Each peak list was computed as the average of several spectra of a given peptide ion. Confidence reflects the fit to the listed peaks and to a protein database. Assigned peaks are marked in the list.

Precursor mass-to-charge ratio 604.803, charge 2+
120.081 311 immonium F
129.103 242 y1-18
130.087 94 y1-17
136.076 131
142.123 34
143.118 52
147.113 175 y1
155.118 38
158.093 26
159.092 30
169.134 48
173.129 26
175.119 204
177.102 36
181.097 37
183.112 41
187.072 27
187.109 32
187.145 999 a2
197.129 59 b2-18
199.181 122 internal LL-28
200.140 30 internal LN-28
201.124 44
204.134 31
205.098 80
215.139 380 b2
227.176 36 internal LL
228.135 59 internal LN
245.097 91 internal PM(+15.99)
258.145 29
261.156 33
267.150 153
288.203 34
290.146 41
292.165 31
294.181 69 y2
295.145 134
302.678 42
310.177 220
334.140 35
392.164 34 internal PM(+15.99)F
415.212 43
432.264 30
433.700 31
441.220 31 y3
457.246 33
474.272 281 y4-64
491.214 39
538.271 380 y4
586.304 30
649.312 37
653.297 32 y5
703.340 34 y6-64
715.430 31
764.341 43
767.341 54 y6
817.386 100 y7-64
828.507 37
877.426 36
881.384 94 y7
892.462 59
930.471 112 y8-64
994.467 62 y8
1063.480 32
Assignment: TLLNNDPM(+15.99)FK
Reliability: 0.99
Modifications: oxidation on M8; Chemical formula: C53H85N13O17S; Theoretical neutral mass: 1207.5907 Da; Share of listed intensity explained: 64%; Cleavages seen: 8 of 9; Order taken from the database: T1-L2

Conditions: Taxon: Escherichia coli. Tandem mass spectra were obtained by HCD.